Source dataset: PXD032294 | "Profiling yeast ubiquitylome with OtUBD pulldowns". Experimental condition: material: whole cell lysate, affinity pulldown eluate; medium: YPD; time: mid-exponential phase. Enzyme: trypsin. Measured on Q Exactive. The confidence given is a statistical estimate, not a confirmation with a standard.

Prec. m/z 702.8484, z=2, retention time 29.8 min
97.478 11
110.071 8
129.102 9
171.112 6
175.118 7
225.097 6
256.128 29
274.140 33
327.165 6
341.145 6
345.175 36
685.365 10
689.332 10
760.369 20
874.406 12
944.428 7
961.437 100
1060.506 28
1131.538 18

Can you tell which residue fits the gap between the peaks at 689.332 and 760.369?
Spacing 71.037 -> alanine (A), residue mass 71.037.

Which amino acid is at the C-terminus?
The residue is arginine (R).

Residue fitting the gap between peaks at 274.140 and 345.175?
The residue mass of alanine (A) is 71.037, which matches the gap of 71.035.

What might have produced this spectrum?
SSVAVSNANNSQAR
P(correct): 0.90

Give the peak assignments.
171.112	int(VA)
175.118	y1
256.128	b3-H2O
274.140	b3
327.165	b4-H2O
345.175	b4
689.332	y6
760.369	y7
874.406	y8
944.428	b10
961.437	y9
1060.506	y10
1131.538	y11